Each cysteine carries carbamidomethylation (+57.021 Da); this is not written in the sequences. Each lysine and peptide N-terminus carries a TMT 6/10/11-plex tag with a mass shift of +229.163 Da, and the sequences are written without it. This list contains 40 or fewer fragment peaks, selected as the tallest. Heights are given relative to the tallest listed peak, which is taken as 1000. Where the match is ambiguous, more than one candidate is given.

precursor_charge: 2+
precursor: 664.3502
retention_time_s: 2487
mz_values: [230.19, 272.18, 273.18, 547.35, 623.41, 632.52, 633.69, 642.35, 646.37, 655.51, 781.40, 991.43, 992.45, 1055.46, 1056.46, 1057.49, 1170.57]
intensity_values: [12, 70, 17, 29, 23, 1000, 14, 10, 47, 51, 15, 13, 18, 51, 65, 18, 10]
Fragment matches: 547.35 y3, 655.51 precursor-H2O 2+, 781.40 b5
Top candidate: SM[+15.9949]STEGNK - 0.60; else something unlisted - 0.40
Measured neutral mass: 1326.686 Da

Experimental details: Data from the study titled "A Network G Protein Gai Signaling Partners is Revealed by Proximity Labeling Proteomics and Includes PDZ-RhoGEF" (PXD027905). The biological source of the sample is Homo sapiens. Proteins were cut into peptides with trypsin. Setup: Orbitrap Fusion, CID. Low-resolution MS/MS; allow 0.5 m/z on fragment masses.